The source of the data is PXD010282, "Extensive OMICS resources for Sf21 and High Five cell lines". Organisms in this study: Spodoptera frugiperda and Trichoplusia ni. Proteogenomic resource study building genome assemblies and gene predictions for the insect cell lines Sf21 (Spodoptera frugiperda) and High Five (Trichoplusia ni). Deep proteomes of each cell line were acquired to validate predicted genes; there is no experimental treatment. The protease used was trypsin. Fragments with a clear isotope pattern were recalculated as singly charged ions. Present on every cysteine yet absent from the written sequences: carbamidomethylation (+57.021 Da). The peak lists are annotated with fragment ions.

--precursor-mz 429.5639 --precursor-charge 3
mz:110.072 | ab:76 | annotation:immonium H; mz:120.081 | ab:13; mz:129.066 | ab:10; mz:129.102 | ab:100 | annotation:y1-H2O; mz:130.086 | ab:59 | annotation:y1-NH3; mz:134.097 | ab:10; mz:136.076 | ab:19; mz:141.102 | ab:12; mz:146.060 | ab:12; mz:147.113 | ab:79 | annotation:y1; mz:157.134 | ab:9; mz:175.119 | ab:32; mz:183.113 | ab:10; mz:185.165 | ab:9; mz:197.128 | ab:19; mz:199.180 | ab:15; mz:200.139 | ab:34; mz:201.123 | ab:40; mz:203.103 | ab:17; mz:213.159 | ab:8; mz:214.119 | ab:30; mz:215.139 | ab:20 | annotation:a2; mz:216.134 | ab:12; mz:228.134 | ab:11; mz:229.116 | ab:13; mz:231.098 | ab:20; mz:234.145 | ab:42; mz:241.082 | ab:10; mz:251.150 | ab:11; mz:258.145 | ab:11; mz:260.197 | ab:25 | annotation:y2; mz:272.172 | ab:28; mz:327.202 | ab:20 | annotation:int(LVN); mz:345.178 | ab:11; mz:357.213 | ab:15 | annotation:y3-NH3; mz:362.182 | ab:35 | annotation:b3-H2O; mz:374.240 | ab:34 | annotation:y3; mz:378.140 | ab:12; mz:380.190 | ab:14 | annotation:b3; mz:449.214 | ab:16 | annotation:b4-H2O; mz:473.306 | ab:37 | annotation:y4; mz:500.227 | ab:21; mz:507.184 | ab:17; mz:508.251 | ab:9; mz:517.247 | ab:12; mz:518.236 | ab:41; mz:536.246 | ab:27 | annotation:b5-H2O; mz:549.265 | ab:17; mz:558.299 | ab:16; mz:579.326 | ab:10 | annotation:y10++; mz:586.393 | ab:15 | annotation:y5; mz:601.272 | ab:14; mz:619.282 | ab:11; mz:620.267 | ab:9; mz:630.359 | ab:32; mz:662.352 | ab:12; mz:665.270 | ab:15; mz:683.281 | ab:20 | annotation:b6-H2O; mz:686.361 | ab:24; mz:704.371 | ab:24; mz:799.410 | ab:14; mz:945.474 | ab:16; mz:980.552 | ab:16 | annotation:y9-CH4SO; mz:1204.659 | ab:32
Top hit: EIHSSM[+15.9949]LVNIK
Probability: 99%
Mods: oxidation on M6
Calculated monoisotopic mass: 1285.6700 Da
Precursor mass error: -0.1 ppm
Explained intensity: 43%
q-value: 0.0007
Order taken from the database: I2-H3, S4-M6